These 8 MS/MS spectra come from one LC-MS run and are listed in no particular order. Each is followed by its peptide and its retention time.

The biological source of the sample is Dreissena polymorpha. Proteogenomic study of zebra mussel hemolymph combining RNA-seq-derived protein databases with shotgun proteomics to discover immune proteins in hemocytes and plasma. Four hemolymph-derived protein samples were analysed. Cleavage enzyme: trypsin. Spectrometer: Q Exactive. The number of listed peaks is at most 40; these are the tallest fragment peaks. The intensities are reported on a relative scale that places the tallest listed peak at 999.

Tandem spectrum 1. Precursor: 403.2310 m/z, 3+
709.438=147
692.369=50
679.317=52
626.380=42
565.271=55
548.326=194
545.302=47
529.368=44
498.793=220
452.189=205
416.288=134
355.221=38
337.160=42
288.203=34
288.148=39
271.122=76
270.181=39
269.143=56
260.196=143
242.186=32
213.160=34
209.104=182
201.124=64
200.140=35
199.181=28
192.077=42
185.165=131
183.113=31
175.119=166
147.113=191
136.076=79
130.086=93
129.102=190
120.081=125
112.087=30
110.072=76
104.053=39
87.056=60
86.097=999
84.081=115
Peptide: AHQDLNLGVLK (99%)
Peak annotations: 86.10: imm(L/I), 452.19: b4, 147.11: y1, 129.10: y1-H2O, 209.10: b2, 260.20: y2, 416.29: y4, 185.17: int. VL-CO, 84.08: imm(K-NH3), 130.09: y1-NH3, 110.07: imm(H), 87.06: imm(N), 565.27: b5, 679.32: b6, 529.37: y5, 337.16: b3, 626.38: y6-NH3, 270.18: int. LGV, 213.16: int. VL, 242.19: y2-H2O
Eluted at 44.9 min

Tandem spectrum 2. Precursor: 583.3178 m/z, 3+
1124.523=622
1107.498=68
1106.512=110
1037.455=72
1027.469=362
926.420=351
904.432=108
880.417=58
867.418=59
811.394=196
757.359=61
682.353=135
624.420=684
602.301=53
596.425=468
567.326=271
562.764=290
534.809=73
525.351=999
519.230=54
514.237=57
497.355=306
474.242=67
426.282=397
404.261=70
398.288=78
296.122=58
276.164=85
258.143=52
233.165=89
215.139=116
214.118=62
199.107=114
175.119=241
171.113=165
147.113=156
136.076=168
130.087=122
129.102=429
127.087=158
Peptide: RAVVVVPTDEDYKTR (99%)
Peak annotations: 525.35: b5, 624.42: b6, 1124.52: y9, 596.43: a6, 426.28: b4, 1027.47: y8, 926.42: y7, 497.36: a5, 562.76: y9++, 567.33: y4, 175.12: y1, 811.39: y6, 136.08: imm(Y), 171.11: int. AV, 682.35: y5, 199.11: int. PT, 1106.51: y9-H2O, 276.16: y2, 398.29: a4, 404.26: y3, 1107.50: y9-NH3, 514.24: y8++
Eluted at 34.1 min

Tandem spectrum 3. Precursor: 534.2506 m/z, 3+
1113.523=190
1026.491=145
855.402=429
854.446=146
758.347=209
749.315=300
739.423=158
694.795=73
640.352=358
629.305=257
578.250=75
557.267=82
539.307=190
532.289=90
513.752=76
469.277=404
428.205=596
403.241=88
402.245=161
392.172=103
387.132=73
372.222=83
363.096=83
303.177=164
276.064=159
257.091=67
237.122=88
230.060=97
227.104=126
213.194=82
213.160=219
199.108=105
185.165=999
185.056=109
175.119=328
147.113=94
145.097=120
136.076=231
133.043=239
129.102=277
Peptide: VIC(+57.02)DSGDDVTHVQR (99%)
Peak annotations: 185.17: a2, 640.35: y5, 175.12: y1, 133.04: imm(C(cam)), 213.16: b2, 1113.52: y10, 539.31: y4, 303.18: y2, 402.25: y3, 276.06: int. C(+57.02)D, 739.42: y6, 854.45: y7, 1026.49: y9, 363.10: int. C(+57.02)DS, 557.27: y10++, 513.75: y9++, 694.80: y12++
Apparently also in the isolation window: VLPEC(+57.02)PPQK, 2+, precursor 534.28. Ions: 147.11: y1, 372.22: y3, 469.28: y4, 629.31: y5, 758.35: y6, 855.40: y7
Eluted at 28.5 min

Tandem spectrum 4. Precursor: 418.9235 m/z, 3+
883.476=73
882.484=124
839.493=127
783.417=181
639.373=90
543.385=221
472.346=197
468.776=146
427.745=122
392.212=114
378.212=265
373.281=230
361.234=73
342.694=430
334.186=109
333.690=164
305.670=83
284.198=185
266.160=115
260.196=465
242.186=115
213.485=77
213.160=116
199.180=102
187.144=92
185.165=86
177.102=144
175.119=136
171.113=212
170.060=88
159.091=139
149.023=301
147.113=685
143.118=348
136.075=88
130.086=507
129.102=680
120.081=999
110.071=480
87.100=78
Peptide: HKLEGFAVLLK (99%)
Peak annotations: 120.08: imm(F), 147.11: y1, 129.10: y1-H2O, 130.09: y1-NH3, 110.07: imm(H), 260.20: y2, 143.12: int. AV-CO, 373.28: y3, 543.39: y5, 171.11: int. AV, 472.35: y4, 284.20: int. AVL, 783.42: b7, 882.48: b8, 213.16: int. VL, 242.19: y2-H2O, 266.16: b2, 392.21: b7++, 187.14: y3++, 185.17: int. VL-CO, 361.23: b3-H2O
Eluted at 50.5 min

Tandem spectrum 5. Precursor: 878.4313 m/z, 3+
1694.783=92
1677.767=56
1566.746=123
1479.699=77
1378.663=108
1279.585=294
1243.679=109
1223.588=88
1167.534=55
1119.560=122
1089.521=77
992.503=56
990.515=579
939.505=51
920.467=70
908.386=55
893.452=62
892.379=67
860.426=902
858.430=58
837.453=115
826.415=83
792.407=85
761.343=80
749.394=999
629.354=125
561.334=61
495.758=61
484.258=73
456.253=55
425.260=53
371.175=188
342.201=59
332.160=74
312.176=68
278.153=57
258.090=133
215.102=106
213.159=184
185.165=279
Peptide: VLENPC(+57.02)LIQSTVC(+57.02)EPTYGFIHR (99%)
Peak annotations: 990.52: y8, 1279.59: y10, 185.17: a2, 371.18: int. PC(+57.02)L, 213.16: b2, 258.09: int. PC(+57.02), 629.35: y5, 1566.75: y13, 1119.56: y9, 1378.66: y11, 1694.78: y14, 792.41: y6, 826.42: b7, 1089.52: y18++, 1479.70: y12, 484.26: int. PC(+57.02)LI, 312.18: y2, 893.45: y7, 495.76: y8++, 342.20: b3, 278.15: y4-NH3++, 1677.77: y14-NH3, 456.25: b4, 425.26: y3, 939.51: b8
Eluted at 72.0 min

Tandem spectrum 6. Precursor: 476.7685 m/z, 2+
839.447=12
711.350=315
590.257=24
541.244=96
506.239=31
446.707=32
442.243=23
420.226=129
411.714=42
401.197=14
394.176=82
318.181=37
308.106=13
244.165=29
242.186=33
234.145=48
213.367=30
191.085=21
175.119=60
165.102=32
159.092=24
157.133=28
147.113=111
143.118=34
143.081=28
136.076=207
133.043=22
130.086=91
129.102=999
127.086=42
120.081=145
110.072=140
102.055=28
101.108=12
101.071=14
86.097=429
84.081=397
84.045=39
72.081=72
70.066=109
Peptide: IKGIFC(+57.02)SK (99%)
Peak annotations: 129.10: y1-H2O, 86.10: imm(L/I), 84.08: imm(K-NH3), 711.35: y6, 120.08: imm(F), 420.23: y7++, 147.11: y1, 541.24: y4, 130.09: y1-NH3, 394.18: y3, 234.15: y2, 411.71: y7-NH3++, 318.18: int. GIF, 242.19: b2, 133.04: imm(C(cam)), 101.11: imm(K), 839.45: y7
Eluted at 30.4 min

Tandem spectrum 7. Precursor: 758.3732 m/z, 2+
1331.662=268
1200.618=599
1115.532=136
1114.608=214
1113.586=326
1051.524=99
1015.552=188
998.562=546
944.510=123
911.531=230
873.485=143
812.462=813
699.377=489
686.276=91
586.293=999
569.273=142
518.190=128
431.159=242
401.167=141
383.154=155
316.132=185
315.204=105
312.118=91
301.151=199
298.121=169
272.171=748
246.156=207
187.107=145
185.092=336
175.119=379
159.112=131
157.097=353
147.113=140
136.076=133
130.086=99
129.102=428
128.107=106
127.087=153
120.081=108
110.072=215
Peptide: SPMSDSVLLPNEAR (90%)
Peak annotations: 586.29: y5, 812.46: y7, 1200.62: y11, 998.56: y9, 699.38: y6, 175.12: y1, 157.10: a2, 185.09: b2, 1113.59: y10, 1331.66: y12, 431.16: int. PMSD, 911.53: y8, 246.16: y2, 316.13: b3, 298.12: b3-H2O, 187.11: int. SV, 159.11: int. SV-CO, 518.19: b5, 686.28: b7-H2O
Eluted at 57.5 min

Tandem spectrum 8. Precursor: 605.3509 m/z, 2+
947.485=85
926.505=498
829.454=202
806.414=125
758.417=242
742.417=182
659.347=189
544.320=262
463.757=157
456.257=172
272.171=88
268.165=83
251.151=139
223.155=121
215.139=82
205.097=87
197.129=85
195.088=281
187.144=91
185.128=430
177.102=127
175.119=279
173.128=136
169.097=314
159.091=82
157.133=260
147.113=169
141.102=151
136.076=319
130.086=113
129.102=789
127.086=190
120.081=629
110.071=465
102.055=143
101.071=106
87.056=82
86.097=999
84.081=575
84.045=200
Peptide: ALVPAVDGIQAR (99%)
Peak annotations: 86.10: imm(L/I), 926.51: y9, 185.13: b2, 175.12: y1, 544.32: y5, 157.13: a2, 758.42: y7, 829.45: y8, 84.05: imm(Q-NH3), 659.35: y6, 463.76: y9++, 101.07: imm(Q), 268.17: int. VPA
Eluted at 56.3 min